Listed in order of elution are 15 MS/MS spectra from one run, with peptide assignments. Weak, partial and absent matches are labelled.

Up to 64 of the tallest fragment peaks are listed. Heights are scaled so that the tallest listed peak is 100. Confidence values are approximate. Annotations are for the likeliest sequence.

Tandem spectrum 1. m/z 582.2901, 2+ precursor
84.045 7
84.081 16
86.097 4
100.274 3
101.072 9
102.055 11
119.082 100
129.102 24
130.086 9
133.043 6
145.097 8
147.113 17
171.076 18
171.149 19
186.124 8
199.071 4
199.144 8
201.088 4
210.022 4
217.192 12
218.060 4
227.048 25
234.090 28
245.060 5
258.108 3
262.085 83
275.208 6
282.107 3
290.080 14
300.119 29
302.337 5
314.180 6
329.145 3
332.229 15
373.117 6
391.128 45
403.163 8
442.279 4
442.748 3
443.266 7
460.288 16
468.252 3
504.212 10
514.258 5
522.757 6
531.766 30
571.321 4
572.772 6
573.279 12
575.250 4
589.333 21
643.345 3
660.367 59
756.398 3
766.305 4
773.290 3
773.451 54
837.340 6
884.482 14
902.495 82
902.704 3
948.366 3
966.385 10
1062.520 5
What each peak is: 84.045 -> immonium E-H2O, 84.081 -> immonium K-NH3, 86.097 -> immonium L/I, 101.072 -> immonium Q, 102.055 -> immonium E, 129.102 -> y1-H2O, 130.086 -> y1-NH3, 133.043 -> immonium C(cam), 147.113 -> y1, 186.124 -> internal GK, 201.088 -> internal AE, 234.090 -> a2, 258.108 -> internal EQ, 262.085 -> b2, 275.208 -> y2, 290.080 -> internal C[Carbamidomethyl]E, 314.180 -> internal QGK, 329.145 -> internal AEQ, 332.229 -> y3, 373.117 -> b3-H2O, 391.128 -> b3, 403.163 -> internal C[Carbamidomethyl]EL, 442.279 -> y4-H2O, 442.748 -> y8-H2O^2, 443.266 -> y4-NH3, 460.288 -> y4, 504.212 -> b4, 522.757 -> y9-H2O^2, 531.766 -> y9^2, 571.321 -> y5-H2O, 573.279 -> prec-H2O^2, 575.250 -> b5, 589.333 -> y5, 643.345 -> y6-NH3, 660.367 -> y6, 773.451 -> y7, 884.482 -> y8-H2O, 902.495 -> y8, 1062.520 -> y9
Possible peptides:
1. TC[Carbamidomethyl]ELAEQGKK (99%)
Formula: C47H82N14O18S; Matched intensity: 69%; Bond coverage: 9 of 9; From protein: Pyruvate, phosphate dikinase (QR46_0698, A0A132NZX6); Residues whose order the peaks leave open: none

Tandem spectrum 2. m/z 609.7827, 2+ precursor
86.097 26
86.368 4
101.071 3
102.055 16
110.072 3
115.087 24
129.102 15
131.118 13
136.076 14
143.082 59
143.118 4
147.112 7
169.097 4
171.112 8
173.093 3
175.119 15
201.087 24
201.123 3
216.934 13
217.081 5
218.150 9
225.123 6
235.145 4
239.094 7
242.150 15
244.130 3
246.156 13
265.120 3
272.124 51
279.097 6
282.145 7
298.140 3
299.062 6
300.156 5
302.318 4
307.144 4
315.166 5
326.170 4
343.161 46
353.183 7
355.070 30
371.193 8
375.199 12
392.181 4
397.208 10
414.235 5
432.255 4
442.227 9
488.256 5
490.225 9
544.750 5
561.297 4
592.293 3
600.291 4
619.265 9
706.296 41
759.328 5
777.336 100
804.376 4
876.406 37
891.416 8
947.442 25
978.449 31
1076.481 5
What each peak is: 102.055 -> immonium E, 115.087 -> a2, 143.082 -> b2, 143.118 -> internal AV-CO, 171.112 -> internal AV, 173.093 -> internal AE-CO, 175.119 -> y1, 201.087 -> internal AE, 217.081 -> internal SE, 242.150 -> internal AVA, 244.130 -> a3, 246.156 -> y2, 272.124 -> b3, 282.145 -> internal EAV-H2O, 300.156 -> internal EAV, 315.166 -> a4, 343.161 -> b4, 371.193 -> internal AEAV, 375.199 -> y3, 414.235 -> a5, 442.227 -> b5, 490.225 -> y4, 600.291 -> b7, 619.265 -> y5, 706.296 -> y6, 759.328 -> y7-H2O, 777.336 -> y7, 876.406 -> y8, 947.442 -> y9, 1076.481 -> y10
Possible peptides:
1. AAEAVASEDEAR (99%)
Formula: C48H79N15O22; Matched intensity: 67%; Bond coverage: 10 of 11; Residues whose order the peaks leave open: none

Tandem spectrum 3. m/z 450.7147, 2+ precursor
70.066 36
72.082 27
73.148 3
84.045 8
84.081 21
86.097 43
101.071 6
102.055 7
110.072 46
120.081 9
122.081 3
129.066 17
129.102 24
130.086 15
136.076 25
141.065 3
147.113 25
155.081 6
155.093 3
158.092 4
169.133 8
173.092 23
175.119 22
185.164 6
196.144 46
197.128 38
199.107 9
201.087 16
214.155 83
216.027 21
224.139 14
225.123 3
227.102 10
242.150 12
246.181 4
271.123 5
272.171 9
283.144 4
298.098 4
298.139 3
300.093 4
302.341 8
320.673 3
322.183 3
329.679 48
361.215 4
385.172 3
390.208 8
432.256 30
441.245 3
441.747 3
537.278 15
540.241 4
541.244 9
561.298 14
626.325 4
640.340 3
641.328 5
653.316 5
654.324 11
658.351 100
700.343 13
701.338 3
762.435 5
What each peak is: 84.045 -> immonium E-H2O, 102.055 -> immonium E, 120.081 -> immonium F, 136.076 -> immonium Y, 158.092 -> y1-NH3, 173.092 -> a2, 175.119 -> y1, 201.087 -> b2, 390.208 -> y3, 537.278 -> y4, 700.343 -> y5
Possible peptides:
1. AEYFTNR (90%)
Formula: C40H57N11O13; Matched intensity: 15%; Bond coverage: 4 of 6; Residues whose order the peaks leave open: A1-E2, T5-N6

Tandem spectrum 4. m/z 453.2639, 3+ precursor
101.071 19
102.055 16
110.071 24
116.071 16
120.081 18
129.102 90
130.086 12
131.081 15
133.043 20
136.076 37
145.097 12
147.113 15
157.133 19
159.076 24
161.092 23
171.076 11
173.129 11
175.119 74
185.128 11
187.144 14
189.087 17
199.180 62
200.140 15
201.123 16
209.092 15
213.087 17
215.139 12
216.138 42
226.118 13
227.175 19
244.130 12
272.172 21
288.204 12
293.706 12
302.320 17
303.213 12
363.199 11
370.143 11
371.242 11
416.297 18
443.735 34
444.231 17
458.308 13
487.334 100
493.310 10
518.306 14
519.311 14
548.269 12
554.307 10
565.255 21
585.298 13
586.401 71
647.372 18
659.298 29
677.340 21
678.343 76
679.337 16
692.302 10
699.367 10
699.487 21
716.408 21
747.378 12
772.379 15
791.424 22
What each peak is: 101.071 -> immonium Q, 102.055 -> immonium E, 175.119 -> y1, 200.140 -> y3-NH3^2, 226.118 -> b2-H2O, 244.130 -> b2, 293.706 -> y5^2, 303.213 -> y2, 416.297 -> y3, 487.334 -> y4, 493.310 -> y9^2, 586.401 -> y5, 659.298 -> b6, 699.487 -> y6, 772.379 -> b7
Possible peptides:
1. DKETGQIVALKR (98%)
Formula: C58H104N18O19; Matched intensity: 30%; Bond coverage: 8 of 11; From protein: cyclin-dependent kinase (QR46_1334, A0A132NX73); Residues whose order the peaks leave open: D1-K2, T4-Q6

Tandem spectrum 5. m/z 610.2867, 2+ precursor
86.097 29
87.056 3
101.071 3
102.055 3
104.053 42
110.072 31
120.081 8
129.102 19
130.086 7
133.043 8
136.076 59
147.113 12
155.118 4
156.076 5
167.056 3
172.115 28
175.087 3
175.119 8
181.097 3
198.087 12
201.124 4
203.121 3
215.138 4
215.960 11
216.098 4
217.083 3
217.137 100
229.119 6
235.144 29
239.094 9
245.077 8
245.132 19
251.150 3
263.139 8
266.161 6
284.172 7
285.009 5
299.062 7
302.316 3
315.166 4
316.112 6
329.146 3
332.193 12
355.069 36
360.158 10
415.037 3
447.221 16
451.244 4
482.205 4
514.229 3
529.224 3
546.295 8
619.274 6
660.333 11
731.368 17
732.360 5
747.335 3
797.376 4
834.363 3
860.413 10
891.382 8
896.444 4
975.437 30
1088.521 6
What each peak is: 86.097 -> immonium L/I, 87.056 -> immonium N, 102.055 -> immonium E, 104.053 -> immonium M, 129.102 -> y1-H2O, 130.086 -> y1-NH3, 147.113 -> y1, 201.124 -> y2-NH3, 217.083 -> internal DE-CO, 217.137 -> a2, 229.119 -> internal LD, 245.077 -> internal DE, 245.132 -> b2, 315.166 -> y3-NH3, 316.112 -> internal DEA, 329.146 -> internal NVD, 332.193 -> y3, 360.158 -> b3, 447.221 -> y4, 660.333 -> y6, 731.368 -> y7, 860.413 -> y8, 975.437 -> y9, 1088.521 -> y10
Possible peptides:
1. MLDEANVDNAK (99%)
Formula: C49H82N14O20S; Matched intensity: 51%; Bond coverage: 8 of 10; Residues whose order the peaks leave open: N6-V7, N9-A10

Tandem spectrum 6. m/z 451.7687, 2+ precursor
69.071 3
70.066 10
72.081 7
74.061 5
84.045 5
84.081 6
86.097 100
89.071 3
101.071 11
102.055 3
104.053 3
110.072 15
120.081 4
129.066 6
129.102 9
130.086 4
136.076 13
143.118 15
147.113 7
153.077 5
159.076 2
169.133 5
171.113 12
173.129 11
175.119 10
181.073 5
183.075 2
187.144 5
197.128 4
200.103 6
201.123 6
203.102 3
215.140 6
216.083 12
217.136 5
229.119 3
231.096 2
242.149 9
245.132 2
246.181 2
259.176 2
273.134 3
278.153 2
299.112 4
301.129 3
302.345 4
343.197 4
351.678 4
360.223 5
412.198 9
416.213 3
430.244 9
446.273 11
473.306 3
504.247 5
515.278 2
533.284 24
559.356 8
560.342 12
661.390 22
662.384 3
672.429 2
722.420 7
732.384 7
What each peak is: 72.081 -> immonium V, 74.061 -> immonium T, 84.081 -> immonium K-NH3, 86.097 -> immonium L/I, 101.071 -> a2, 129.066 -> b2, 129.102 -> y1-H2O, 130.086 -> y1-NH3, 147.113 -> y1, 242.149 -> b3, 246.181 -> y2, 343.197 -> b4, 360.223 -> y3, 416.213 -> internal TSIN, 473.306 -> y4, 560.342 -> y5, 661.390 -> y6
Possible peptides:
1. GAITSINVK (99%)
Formula: C39H71N11O13; Matched intensity: 43%; Bond coverage: 7 of 8; From protein: Cilia- and flagella-associated protein 52 (QR46_2393, A0A132NU91); Residues whose order the peaks leave open: G1-A2

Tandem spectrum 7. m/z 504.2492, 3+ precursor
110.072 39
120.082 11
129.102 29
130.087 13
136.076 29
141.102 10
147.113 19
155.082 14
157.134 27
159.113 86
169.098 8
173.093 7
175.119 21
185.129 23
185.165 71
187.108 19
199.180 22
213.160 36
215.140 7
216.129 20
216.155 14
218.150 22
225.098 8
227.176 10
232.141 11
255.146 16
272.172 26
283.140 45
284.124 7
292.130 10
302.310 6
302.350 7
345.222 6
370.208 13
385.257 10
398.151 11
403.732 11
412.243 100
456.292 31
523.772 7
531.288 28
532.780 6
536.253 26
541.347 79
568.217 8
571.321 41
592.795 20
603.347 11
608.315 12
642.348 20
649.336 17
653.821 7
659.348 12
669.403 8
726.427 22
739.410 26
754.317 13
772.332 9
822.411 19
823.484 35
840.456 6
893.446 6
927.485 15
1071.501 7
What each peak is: 110.072 -> immonium H, 159.113 -> a2, 169.098 -> b2-H2O, 175.119 -> y1, 187.108 -> b2, 255.146 -> y2-NH3, 272.172 -> y2, 284.124 -> internal PAD, 370.208 -> y7^2, 385.257 -> y3, 398.151 -> internal MEH, 456.292 -> y4, 523.772 -> y10-H2O^2, 532.780 -> y10^2, 571.321 -> y5, 653.821 -> y12-H2O^2, 739.410 -> y7, 754.317 -> b7-H2O, 772.332 -> b7, 840.456 -> y8, 927.485 -> y9
Possible peptides:
1. SVMEHSTPADAIPR (99%)
Formula: C63H103N19O22S; Matched intensity: 31%; Bond coverage: 10 of 13; Residues whose order the peaks leave open: S1-V2, M3-E4, P8-A9
Probably co-isolated: LAPGQPVGLR/2 at m/z 504.30, with 185.129 -> b2, 345.222 -> y3, 541.347 -> y5, 669.403 -> y6, 726.427 -> y7, 823.484 -> y8

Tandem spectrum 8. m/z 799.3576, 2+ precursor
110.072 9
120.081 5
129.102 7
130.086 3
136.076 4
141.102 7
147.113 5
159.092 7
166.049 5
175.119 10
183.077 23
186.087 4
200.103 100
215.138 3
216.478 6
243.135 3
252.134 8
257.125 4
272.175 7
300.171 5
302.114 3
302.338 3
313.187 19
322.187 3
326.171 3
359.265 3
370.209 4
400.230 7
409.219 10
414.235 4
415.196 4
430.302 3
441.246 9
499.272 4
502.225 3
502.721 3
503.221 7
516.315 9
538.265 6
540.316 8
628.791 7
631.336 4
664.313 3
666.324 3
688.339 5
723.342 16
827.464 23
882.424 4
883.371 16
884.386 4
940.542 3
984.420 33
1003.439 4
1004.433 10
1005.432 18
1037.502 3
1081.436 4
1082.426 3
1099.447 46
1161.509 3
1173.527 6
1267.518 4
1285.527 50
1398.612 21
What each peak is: 120.081 -> immonium F, 159.092 -> immonium W, 175.119 -> y1, 183.077 -> b2-NH3, 186.087 -> internal GQ, 200.103 -> b2, 272.175 -> internal IW-CO, 300.171 -> internal IW, 302.114 -> internal WD, 313.187 -> b3, 322.187 -> y2, 409.219 -> y3, 415.196 -> internal IWD, 538.265 -> y4, 666.324 -> y5, 723.342 -> y6, 883.371 -> y7, 984.420 -> y8, 1081.436 -> y9-H2O, 1082.426 -> y9-NH3, 1099.447 -> y9, 1267.518 -> y10-H2O, 1285.527 -> y10, 1398.612 -> y11
Possible peptides:
1. AQIWDTC[Carbamidomethyl]GQESFR (99%)
Formula: C68H100N20O23S; Matched intensity: 63%; Bond coverage: 11 of 12; From protein: Rab2a/ P-loop containing nucleoside triphosphate hydrolase superfamily protein (QR46_4030, A0A132NPN4); Residues whose order the peaks leave open: A1-Q2

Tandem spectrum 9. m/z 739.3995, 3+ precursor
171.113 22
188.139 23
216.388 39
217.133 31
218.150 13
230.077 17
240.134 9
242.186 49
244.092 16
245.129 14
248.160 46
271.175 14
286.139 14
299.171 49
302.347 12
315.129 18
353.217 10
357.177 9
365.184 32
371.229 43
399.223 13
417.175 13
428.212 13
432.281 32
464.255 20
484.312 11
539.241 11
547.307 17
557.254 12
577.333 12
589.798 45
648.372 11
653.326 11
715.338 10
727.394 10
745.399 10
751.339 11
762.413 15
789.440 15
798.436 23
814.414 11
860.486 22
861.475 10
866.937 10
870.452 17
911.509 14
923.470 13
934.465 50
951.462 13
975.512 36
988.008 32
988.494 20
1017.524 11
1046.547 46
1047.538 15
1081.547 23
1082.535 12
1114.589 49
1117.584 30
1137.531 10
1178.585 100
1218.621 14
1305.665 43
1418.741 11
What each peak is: 242.186 -> b2, 248.160 -> y2, 315.129 -> internal NEA, 353.217 -> b3-H2O, 357.177 -> internal ELN, 371.229 -> b3, 428.212 -> internal LNEA, 432.281 -> y4, 484.312 -> b4, 547.307 -> y5, 653.326 -> y13^2, 727.394 -> b6, 745.399 -> y15^2, 789.440 -> y7, 798.436 -> b7, 860.486 -> y8, 866.937 -> y17^2, 911.509 -> b8, 923.470 -> y18^2, 975.512 -> y9, 988.008 -> y19^2, 1046.547 -> y10, 1117.584 -> y11, 1218.621 -> y12, 1305.665 -> y13, 1418.741 -> y14
Possible peptides:
1. LKELNEALSTAADANKDALTK (99%)
Formula: C94H162N26O35; Matched intensity: 42%; Bond coverage: 15 of 20; Residues whose order the peaks leave open: L1-K2, N5-E6, N15-K16, A18-L19, T20-K21

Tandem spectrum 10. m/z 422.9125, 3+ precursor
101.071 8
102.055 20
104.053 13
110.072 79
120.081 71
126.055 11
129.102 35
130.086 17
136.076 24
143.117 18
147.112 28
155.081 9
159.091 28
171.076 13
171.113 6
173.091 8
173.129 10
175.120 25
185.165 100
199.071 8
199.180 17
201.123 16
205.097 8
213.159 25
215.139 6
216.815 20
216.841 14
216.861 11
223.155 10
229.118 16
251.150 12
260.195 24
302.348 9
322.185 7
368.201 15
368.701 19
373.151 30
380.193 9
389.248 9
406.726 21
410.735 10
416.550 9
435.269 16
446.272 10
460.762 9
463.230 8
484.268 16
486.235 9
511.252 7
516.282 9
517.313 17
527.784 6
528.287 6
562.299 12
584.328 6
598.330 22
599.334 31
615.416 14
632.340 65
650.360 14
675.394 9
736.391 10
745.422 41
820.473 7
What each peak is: 101.071 -> immonium Q, 102.055 -> immonium E, 104.053 -> immonium M, 110.072 -> immonium H, 129.102 -> y1-H2O, 130.086 -> y1-NH3, 147.112 -> y1, 185.165 -> a2, 213.159 -> b2, 380.193 -> internal LEH, 406.726 -> y7^2, 463.230 -> y4, 527.784 -> y9^2, 528.287 -> y9^2+i, 562.299 -> y5, 584.328 -> y10^2, 675.394 -> y6
Possible peptides:
1. VLLEHIVGMQK (99%)
Formula: C57H99N15O15S; Matched intensity: 34%; Bond coverage: 7 of 10; From protein: LSU ribosomal protein L19E (QR46_3505, A0A132NR80); Residues whose order the peaks leave open: L3-E4, G8-Q10

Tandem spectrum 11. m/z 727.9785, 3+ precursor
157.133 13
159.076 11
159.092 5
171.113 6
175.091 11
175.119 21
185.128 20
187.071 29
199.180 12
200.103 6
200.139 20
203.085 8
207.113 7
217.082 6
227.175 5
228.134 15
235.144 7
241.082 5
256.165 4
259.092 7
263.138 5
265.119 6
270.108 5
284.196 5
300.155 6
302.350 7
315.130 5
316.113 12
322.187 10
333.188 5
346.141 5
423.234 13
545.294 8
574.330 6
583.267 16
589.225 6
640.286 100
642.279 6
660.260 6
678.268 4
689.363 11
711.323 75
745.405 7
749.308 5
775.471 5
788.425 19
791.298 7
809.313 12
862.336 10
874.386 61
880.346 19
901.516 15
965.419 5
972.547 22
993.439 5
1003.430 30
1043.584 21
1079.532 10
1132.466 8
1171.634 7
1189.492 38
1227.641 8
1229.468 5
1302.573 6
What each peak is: 157.133 -> internal AL-CO, 159.076 -> internal AS, 171.113 -> internal LG, 175.091 -> a2, 175.119 -> y1, 185.128 -> internal AL, 187.071 -> internal GE, 200.103 -> internal GAA, 203.085 -> b2, 217.082 -> internal SE, 241.082 -> internal EE-H2O, 256.165 -> internal AAL, 259.092 -> internal EE, 300.155 -> internal LGE, 315.130 -> internal DGAA, 316.113 -> internal GEE, 322.187 -> y2, 423.234 -> y3, 583.267 -> y4, 640.286 -> y5, 711.323 -> y6, 791.298 -> b8-H2O, 809.313 -> b8, 862.336 -> b9-H2O, 874.386 -> y7, 880.346 -> b9, 993.439 -> b10, 1003.430 -> y8, 1132.466 -> y9, 1189.492 -> y10, 1302.573 -> y11
Possible peptides:
1. MASEFDGAALGEEYAGC[Carbamidomethyl]TFR (99%)
Formula: C93H136N24O33S2; Matched intensity: 67%; Bond coverage: 13 of 19; From protein: 40S ribosomal protein S6 (QR46_2617, A0A132NTI8); Residues whose order the peaks leave open: M1-A2, S3-A8

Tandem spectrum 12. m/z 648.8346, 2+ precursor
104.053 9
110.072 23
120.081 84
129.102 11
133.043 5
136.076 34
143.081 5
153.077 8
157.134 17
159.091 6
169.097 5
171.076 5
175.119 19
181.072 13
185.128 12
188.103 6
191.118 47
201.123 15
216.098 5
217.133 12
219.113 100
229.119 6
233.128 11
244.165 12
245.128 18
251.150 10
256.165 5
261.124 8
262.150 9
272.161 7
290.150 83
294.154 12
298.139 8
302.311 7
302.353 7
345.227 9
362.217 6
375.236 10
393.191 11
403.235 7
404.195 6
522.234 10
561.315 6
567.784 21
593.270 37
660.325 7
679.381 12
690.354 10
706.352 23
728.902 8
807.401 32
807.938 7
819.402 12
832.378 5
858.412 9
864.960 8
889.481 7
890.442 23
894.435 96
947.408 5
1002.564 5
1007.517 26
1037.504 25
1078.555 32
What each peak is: 104.053 -> immonium M, 120.081 -> immonium F, 143.081 -> internal AA, 157.134 -> internal AI-CO, 175.119 -> y1, 185.128 -> internal AI, 191.118 -> a2, 201.123 -> internal IS, 219.113 -> b2, 256.165 -> internal AAI, 262.150 -> y2, 272.161 -> internal AIS, 290.150 -> b3, 393.191 -> y3, 403.235 -> b4, 522.234 -> y4, 593.270 -> y5, 706.352 -> y6, 807.401 -> y7, 894.435 -> y8, 1007.517 -> y9, 1078.555 -> y10
Possible peptides:
1. FAAISTLAEMSR (50%)
2. FAALSTLAEMSR (50%)
I/L variants: identical fragment masses.
Probably co-isolated: YPFAEEWLSR/2 at m/z 649.31, with 261.124 -> b2, 375.236 -> y3, 561.315 -> y4, 690.354 -> y5, 819.402 -> y6, 890.442 -> y7, 1037.504 -> y8

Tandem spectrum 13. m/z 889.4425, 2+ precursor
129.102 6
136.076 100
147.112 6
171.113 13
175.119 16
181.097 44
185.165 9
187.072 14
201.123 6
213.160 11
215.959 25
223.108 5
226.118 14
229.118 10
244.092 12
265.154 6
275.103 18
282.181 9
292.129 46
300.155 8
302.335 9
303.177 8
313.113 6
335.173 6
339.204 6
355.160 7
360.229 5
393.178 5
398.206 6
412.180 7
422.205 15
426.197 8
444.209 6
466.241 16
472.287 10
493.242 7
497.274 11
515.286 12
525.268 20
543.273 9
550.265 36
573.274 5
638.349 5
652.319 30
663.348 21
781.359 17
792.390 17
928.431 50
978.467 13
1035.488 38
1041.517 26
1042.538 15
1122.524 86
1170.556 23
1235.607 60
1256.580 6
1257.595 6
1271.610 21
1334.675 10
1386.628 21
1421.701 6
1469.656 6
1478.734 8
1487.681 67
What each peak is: 129.102 -> y1-H2O, 147.112 -> y1, 171.113 -> b2, 244.092 -> internal GEG, 300.155 -> b3, 335.173 -> y3, 422.205 -> y4, 426.197 -> b5-H2O, 444.209 -> b5, 493.242 -> y5, 525.268 -> b6-H2O, 543.273 -> b6, 550.265 -> y6, 638.349 -> b7-H2O, 663.348 -> y7, 792.390 -> y8, 978.467 -> y9, 1035.488 -> y10, 1122.524 -> y11, 1235.607 -> y12, 1334.675 -> y13, 1421.701 -> y14, 1478.734 -> y15
Possible peptides:
1. LGEGSVISGWEIGASGMK (99%)
Formula: C77H124N20O26S; Matched intensity: 36%; Bond coverage: 15 of 17; From protein: peptidylprolyl isomerase (QR46_0309, A0A132NZT3); Residues whose order the peaks leave open: L1-G2, G16-M17

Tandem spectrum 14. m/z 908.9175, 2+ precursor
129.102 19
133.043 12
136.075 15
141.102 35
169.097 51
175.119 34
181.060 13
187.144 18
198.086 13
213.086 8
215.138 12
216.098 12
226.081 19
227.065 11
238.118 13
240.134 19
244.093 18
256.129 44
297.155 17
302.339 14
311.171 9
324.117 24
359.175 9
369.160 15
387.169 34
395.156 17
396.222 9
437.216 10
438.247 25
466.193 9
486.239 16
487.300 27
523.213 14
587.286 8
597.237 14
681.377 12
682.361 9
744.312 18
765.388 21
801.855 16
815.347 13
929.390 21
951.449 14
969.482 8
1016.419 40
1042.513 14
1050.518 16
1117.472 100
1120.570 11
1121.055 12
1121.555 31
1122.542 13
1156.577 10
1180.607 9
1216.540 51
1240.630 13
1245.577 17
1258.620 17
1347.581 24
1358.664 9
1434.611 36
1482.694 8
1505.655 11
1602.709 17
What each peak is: 133.043 -> immonium C(cam), 175.119 -> y1, 187.144 -> a2, 215.138 -> b2, 238.118 -> internal PAS-H2O, 256.129 -> internal PAS, 387.169 -> internal PASM, 437.216 -> y3, 486.239 -> internal PASMV, 587.286 -> internal PASMVT, 597.237 -> y4, 682.361 -> b7-H2O, 744.312 -> y5, 801.855 -> y14^2, 815.347 -> y6, 929.390 -> y7, 1016.419 -> y8, 1117.472 -> y9, 1216.540 -> y10, 1347.581 -> y11, 1434.611 -> y12, 1505.655 -> y13, 1602.709 -> y14
Possible peptides:
1. LTPASMVTSNAFC[Carbamidomethyl]FDR (99%)
Formula: C78H121N21O25S2; Matched intensity: 47%; Bond coverage: 13 of 15; Residues whose order the peaks leave open: L1-T2, F14-D15

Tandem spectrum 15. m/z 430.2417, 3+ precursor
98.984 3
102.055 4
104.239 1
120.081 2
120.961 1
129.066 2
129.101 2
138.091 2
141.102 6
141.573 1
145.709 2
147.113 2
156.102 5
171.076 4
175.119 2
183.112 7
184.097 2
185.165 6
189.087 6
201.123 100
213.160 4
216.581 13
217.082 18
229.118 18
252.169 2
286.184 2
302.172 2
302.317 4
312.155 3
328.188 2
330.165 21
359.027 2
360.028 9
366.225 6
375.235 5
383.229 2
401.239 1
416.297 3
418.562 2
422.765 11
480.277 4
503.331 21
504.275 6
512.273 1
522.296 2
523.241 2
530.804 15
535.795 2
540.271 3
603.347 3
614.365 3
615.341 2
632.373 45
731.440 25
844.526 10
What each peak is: 102.055 -> immonium E, 129.101 -> y1-H2O, 147.113 -> y1, 185.165 -> internal LV-CO, 189.087 -> internal TD-CO, 201.123 -> a2, 213.160 -> internal LV, 217.082 -> internal TD, 229.118 -> b2, 252.169 -> y4^2, 286.184 -> y2-NH3, 302.172 -> a3, 312.155 -> b3-H2O, 328.188 -> internal DLV, 330.165 -> b3, 366.225 -> y6^2, 416.297 -> y3, 422.765 -> y7^2, 480.277 -> y8^2, 503.331 -> y4, 522.296 -> y9-NH3^2, 530.804 -> y9^2, 540.271 -> b5-H2O, 614.365 -> y5-H2O, 615.341 -> y5-NH3, 632.373 -> y5, 731.440 -> y6, 844.526 -> y7
Possible peptides:
1. DLTDLVESLRK (99%)
Formula: C55H97N15O20; Matched intensity: 78%; Bond coverage: 8 of 10; Residues whose order the peaks leave open: D1-L2, L9-R10

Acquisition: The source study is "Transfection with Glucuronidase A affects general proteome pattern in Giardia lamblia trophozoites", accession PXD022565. Origin (species): Giardia duodenalis assemblage B. Enzyme: trypsin. Recorded with HCD fragmentation (instrument: Q Exactive HF).